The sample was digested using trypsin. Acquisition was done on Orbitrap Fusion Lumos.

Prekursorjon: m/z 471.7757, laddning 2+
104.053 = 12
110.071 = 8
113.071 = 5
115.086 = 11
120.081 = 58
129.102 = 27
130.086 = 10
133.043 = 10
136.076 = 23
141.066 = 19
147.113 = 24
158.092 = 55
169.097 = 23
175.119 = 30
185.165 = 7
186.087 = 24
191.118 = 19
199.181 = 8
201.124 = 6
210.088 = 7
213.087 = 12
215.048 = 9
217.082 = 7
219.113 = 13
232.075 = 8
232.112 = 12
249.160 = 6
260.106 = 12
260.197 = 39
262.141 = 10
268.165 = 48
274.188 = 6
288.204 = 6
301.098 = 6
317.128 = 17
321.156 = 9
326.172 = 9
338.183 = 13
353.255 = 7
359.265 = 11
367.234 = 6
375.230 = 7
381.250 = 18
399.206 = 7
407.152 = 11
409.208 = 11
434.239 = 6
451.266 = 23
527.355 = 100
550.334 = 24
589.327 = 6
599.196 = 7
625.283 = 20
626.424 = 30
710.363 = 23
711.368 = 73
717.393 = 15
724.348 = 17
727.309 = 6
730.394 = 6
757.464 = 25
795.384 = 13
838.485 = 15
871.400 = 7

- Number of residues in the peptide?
  Number of residues: 9.

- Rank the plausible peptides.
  {"NAMVPAVLK": "confident, 99%"}

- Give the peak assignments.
  imm. M 104.05 | y1-H2O 129.10 | y1-NH3 130.09 | y1 147.11 | a2 158.09 | b2 186.09 | y2 260.20 | internal VPA 268.17 | b3 317.13 | y3 359.27 | internal VPAV 367.23 | internal PAVL 381.25 | internal AMVP 399.21 | y5 527.36 | y6 626.42 | y7 757.46

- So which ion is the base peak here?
  m/z 527.355: y5, the last 5 residues (PAVLK), charge 1+.

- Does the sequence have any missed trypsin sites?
  Missed sites: 0.

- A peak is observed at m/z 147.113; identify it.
  The ion y1 gives the peak at m/z 147.113; it corresponds to the last residue (K), charge 1+.